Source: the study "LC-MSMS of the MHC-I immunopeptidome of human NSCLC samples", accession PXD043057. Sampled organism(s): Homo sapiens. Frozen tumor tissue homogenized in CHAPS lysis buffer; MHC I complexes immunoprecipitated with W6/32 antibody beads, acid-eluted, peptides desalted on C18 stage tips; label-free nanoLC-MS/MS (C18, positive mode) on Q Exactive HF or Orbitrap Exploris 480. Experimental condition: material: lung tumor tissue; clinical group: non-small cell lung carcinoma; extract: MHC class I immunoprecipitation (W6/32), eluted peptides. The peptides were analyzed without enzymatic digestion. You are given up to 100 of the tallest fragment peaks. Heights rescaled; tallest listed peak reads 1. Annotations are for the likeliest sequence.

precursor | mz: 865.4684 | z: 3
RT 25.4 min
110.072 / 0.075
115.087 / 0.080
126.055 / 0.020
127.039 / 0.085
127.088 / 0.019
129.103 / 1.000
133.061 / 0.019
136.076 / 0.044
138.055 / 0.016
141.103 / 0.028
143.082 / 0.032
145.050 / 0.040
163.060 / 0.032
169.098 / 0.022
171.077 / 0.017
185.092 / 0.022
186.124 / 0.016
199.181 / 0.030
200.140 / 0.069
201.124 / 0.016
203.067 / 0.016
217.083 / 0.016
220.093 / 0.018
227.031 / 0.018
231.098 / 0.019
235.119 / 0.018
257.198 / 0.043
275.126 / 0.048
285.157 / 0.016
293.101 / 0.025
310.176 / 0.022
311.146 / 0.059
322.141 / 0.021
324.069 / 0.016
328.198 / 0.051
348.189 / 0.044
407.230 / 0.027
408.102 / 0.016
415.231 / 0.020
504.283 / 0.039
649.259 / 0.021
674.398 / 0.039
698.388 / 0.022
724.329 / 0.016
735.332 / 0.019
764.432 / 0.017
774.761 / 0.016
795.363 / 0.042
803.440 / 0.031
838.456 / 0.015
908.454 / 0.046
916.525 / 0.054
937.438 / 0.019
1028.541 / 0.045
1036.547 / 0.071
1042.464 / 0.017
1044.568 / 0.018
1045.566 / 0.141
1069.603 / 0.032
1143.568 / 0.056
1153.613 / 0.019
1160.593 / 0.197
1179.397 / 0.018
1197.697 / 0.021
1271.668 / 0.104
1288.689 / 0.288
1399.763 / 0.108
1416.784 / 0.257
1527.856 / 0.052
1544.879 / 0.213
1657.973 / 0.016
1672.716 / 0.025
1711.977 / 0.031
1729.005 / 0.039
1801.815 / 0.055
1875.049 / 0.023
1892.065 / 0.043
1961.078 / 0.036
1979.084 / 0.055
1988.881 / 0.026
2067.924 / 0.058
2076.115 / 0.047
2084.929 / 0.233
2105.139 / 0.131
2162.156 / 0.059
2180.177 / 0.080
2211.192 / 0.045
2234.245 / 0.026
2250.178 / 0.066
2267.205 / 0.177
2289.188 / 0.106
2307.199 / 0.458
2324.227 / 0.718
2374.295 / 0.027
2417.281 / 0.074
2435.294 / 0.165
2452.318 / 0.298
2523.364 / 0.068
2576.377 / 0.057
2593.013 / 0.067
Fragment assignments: 133.06 = y1 +N, 220.09 = y2 +S, 348.19 = y3 +K, 674.40 = y6 +RVA, 803.44 = y7 +E, 916.53 = y8 +L, 1045.57 = y9 +E, 1160.59 = y10 +D, 1288.69 = y11 +K, 1416.78 = y12 +K, 1544.88 = y13 +K, 1657.97 = y14 +I, 1729.01 = y15 +A, 1892.07 = y16 +Y, 1979.08 = y17 +S, 2180.18 = y19 +SN, 2267.21 = y20 +S, 2324.23 = y21 +G, 2452.32 = y22 +K, 2523.36 = y23 +A, 143.08 = b2 +AA, 328.20 = b4 +KG, 415.23 = b5 +S, 937.44 = b10, 203.07 = y2-NH3, 1028.54 = y9-NH3, 1143.57 = y10-NH3, 1271.67 = y11-NH3, 1399.76 = y12-NH3, 1527.86 = y13-NH3, 764.43 = y13-NH3(2+), 1711.98 = y15-NH3, 1875.05 = y16-NH3, 1961.08 = y17-H2O, 2076.12 = y18-NH3, 2162.16 = y19-H2O, 2250.18 = y20-NH3, 2307.20 = y21-NH3, 1153.61 = y21-H2O(2+), 2435.29 = y22-NH3, 127.09 = b3-H2O(2+), 115.09 = a2, 186.12 = int KG, 200.14 = int AK, 257.20 = int KK, 322.14 = int SYA, 136.08 = imm. Y
Candidates, best first:
  AAKGSSNSYAIKKKDELERVAKSN: 0.99
Theoretical neutral mass: 2593.3824 Da | Precursor error: +0.4 ppm | Matched intensity: 60% | Measured neutral mass: 2593.383 Da